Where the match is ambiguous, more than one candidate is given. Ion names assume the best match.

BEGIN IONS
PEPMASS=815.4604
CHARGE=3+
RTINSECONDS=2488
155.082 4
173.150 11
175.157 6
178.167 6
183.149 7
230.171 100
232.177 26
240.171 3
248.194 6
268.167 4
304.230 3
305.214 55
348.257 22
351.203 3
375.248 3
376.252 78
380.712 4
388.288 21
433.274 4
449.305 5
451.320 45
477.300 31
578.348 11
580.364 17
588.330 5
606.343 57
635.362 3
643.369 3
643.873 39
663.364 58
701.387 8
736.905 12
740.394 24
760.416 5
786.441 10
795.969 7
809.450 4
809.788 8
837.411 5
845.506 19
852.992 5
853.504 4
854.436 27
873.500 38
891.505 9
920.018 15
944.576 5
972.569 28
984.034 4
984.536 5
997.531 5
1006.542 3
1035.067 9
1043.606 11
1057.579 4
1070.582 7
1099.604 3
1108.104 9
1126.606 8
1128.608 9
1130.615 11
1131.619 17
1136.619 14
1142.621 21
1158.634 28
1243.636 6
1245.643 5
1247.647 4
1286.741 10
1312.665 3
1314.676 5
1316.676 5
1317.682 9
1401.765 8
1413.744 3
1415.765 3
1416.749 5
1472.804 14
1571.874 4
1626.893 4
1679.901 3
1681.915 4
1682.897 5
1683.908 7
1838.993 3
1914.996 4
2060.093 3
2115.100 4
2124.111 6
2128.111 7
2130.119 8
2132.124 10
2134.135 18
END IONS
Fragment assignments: y(1) +K(+304.21) (451.320) | y(2) +E (580.364) | y(3) +C(+57.02) (740.394) | y(4) +N (854.436) | y(5) +K(+304.21) (1286.741) | y(5)^2 (643.873) | y(6) +D (1401.765) | y(6)^2 (701.387) | y(7) +A (1472.804) | y(7)^2 (736.905) | y(8) +V (1571.874) | y(8)^2 (786.441) | y(10)^2 +PI (891.505) | y(11)^2 +G (920.018) | y(12)^2 +E (984.536) | y(13)^2 +T (1035.067) | b(1) +(+304.21)-A (376.252) | b(2) +T (477.300) | b(3) +E (606.343) | b(4) +G (663.364) | b(5) +P (760.416) | b(6) +I (873.500) | b(7) +V (972.569) | b(8) +A (1043.606) | b(9) +D (1158.634) | b(10)^2 +K(+304.21) (795.969) | b(11)^2 +N (852.992) | b(13)^2 +C(+57.02)E (997.531) | y(4)-17 (837.411) | y(5)-17^2 (635.362) | b(3)-18 (588.330) | a(1) (348.257) | a(2) (449.305) | a(3) (578.348) | a(6) (845.506) | a(7) (944.576) | p-18^3 (809.450) | p-17^3 (809.788) | internal GP (155.082) | internal GPI (268.167) | cleaved tag (305.214)
Peptide call: (+304.21)-ATEGPIVADK(+304.21)NC(+57.02)EK(+304.21) 0.99
PTMs: a TMTpro tag on the N-terminus, a TMTpro tag on K10, carbamidomethylation on C12 and a TMTpro tag on K14; Elemental formula: C87[13C]21H181N21[15N]6O33S; Intensity explained: 63%; Cleavages seen: 13 of 13; Neutral mass: 2443.359 Da

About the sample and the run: The sample analysed here came from Arabidopsis thaliana. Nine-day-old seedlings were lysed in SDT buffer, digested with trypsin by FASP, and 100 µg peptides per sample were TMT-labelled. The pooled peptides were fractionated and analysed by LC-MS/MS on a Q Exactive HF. Sample details: material: seedlings; medium: MS solid medium. The protein sample was treated with trypsin for digestion. MS instrument: Q Exactive HF | fragmentation: HCD.